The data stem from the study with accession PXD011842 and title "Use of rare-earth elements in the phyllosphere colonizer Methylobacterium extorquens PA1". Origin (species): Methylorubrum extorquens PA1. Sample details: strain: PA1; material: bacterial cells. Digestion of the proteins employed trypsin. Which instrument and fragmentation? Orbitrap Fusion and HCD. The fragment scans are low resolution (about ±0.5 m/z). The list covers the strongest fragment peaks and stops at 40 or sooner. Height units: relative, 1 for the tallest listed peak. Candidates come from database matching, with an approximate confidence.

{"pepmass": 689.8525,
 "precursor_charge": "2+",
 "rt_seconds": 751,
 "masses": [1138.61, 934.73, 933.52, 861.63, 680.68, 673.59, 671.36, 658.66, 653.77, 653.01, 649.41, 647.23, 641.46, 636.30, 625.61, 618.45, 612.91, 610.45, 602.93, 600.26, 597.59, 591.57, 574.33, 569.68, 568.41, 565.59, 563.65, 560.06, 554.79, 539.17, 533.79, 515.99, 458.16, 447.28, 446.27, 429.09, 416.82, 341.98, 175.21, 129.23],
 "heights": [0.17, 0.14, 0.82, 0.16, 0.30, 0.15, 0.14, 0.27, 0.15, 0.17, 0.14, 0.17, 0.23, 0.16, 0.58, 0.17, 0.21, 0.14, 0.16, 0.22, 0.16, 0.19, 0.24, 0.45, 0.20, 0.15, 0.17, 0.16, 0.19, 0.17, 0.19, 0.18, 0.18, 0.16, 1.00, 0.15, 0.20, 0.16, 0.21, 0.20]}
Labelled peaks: y1 +R at 175.21, y4 +PSS at 446.27, y6 +GD at 618.45, y8 +DK at 861.63, y10²⁺ +FE at 569.68, y11²⁺ +I at 625.61, b8 at 933.52, b9²⁺ +P at 515.99, b11²⁺ +SS at 602.93, y6-H2O at 600.26, parent-H2O²⁺ at 680.68, y4 iso1 at 447.28
Call: KIFEDKGDPSSR (0.99)
Precursor error: +1.2 ppm
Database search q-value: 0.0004
Stretches of unproven order: F3-E4, D5-K6, G7-D8